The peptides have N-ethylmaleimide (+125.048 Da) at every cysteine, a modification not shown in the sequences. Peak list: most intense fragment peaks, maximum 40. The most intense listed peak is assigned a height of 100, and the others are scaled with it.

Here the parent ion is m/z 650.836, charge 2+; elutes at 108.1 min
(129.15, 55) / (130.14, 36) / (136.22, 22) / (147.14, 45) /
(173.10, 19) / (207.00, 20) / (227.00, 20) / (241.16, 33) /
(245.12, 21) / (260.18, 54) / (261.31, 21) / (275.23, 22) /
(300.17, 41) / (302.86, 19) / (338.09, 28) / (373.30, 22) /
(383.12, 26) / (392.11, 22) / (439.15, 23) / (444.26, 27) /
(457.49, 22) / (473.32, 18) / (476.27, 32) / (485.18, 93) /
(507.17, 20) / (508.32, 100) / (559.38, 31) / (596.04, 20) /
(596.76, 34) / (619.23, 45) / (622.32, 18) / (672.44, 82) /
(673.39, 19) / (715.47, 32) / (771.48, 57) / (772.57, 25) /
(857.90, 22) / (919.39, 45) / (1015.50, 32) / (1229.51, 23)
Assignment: CGPM(ox)VLDALIK
Chance of being right: 99%
PTMs: oxidation on M4
Molecular formula: C57H97N13O17S2
Intensity explained: 43%
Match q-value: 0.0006
Neutral mass: 1299.657 Da
Order not fixed by the main ion series: C1-G2
Assigned peaks:
(129.15, 55) (y(1)-H2O+) / (130.14, 36) (?) / (136.22, 22) (?) / (147.14, 45) (y(1)+) /
(173.10, 19) (?) / (207.00, 20) (?) / (227.00, 20) (?) / (241.16, 33) (?) /
(245.12, 21) (?) / (260.18, 54) (y(2)+) / (261.31, 21) (?) / (275.23, 22) (?) /
(300.17, 41) (?) / (302.86, 19) (?) / (338.09, 28) (?) / (373.30, 22) (y(3)+) /
(383.12, 26) (b(3)+) / (392.11, 22) (?) / (439.15, 23) (?) / (444.26, 27) (y(4)+) /
(457.49, 22) (?) / (473.32, 18) (?) / (476.27, 32) (?) / (485.18, 93) (?) /
(507.17, 20) (?) / (508.32, 100) (y(9)++) / (559.38, 31) (y(5)+) / (596.04, 20) (?) /
(596.76, 34) (?) / (619.23, 45) (?) / (622.32, 18) (?) / (672.44, 82) (y(6)+) /
(673.39, 19) (y(6)+ isotope) / (715.47, 32) (?) / (771.48, 57) (y(7)+) / (772.57, 25) (y(7)+ isotope) /
(857.90, 22) (?) / (919.39, 45) (?) / (1015.50, 32) (y(9)+) / (1229.51, 23) (?)

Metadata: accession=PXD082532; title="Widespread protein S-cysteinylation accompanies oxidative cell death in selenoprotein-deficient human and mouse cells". Species in the dataset: Homo sapiens and Mus musculus. Experimental condition: extract: in-gel tryptic digest. Enzyme used for proteolysis: trypsin. Acquired on Orbitrap Fusion Lumos with HCD. The fragment scans are low resolution (about ±0.5 m/z).